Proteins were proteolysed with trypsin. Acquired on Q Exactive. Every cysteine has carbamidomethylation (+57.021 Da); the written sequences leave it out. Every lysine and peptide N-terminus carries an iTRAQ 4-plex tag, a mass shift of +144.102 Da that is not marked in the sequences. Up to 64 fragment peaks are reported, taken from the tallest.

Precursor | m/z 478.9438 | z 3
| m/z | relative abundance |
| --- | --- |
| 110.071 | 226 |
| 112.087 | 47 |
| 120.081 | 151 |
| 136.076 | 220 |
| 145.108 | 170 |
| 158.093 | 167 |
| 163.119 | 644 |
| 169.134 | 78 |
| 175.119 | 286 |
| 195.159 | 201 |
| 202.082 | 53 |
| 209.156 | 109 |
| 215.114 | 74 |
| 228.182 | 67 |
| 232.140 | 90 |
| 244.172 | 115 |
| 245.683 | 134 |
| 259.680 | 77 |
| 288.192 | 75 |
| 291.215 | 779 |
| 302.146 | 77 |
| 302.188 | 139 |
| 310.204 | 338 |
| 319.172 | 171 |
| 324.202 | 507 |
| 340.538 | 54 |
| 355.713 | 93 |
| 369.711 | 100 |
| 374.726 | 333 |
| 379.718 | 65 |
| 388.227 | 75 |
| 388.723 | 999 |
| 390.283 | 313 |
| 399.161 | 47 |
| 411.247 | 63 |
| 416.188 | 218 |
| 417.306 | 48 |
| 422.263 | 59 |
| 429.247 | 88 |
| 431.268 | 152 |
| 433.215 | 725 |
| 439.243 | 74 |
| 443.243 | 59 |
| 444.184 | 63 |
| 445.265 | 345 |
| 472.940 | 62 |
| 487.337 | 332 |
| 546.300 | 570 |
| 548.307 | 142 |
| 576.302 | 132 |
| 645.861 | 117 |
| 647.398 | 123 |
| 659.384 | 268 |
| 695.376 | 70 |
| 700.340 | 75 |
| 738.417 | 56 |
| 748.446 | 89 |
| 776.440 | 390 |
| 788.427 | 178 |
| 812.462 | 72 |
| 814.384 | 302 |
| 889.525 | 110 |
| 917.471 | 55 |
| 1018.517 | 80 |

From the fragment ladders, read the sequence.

Precursor: m/z 478.9438; charge: 3+; neutral mass: 1433.810 Da.

Start at 19.018 (water plus a proton) and follow the y series from the C-terminus:
y1 175.119: +156.101 = R
y2 232.140: +57.021 = G
y3 319.172: +87.032 = S
y4 433.215: +114.043 = N
y5 546.300: +113.085 = L/I
y6 659.384: +113.084 = L/I
y7 788.427: +129.043 = E
y8 917.471: +129.044 = E
y9 1018.517: +101.046 = T
The gap from the last y ion to the whole peptide (MH+) is 416.30, which corresponds to K(+144.10) with the terminal +144.10

With a proton (1.007) as the starting point, the b ladder from the N-terminus reads:
b1 417.306: +416.299 = K(+144.10) with the terminal +144.10
b3 647.398: +230.092 = perhaps E + T, or M + V (order unknown)
b4 776.440: +129.042 = E
b5 889.525: +113.085 = L/I

The peptide that matches is KTEELINSGR, with a calculated mass of 1433.808 Da. The steps do not tell L from I, so the letters chosen there are not shown by the ladders.

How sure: 0.99
Marked peaks: 112.09 is imm. R-NH3 | 145.11 is intact tag | 158.09 is y1-NH3 | 175.12 is y1 | 202.08 is internal NS | 209.16 is b1++ | 215.11 is y2-NH3 | 232.14 is y2 | 259.68 is b2++ | 302.15 is y3-NH3 | 319.17 is y3 | 324.20 is b3++ | 379.72 is b4-H2O++ | 388.72 is b4++ | 416.19 is y4-NH3 | 417.31 is b1 | 433.22 is y4 | 445.27 is b5++ | 472.94 is p-H2O+++ | 546.30 is y5 | 647.40 is b3 | 659.38 is y6 | 748.45 is a4 | 776.44 is b4 | 788.43 is y7 | 889.53 is b5 | 917.47 is y8 | 1018.52 is y9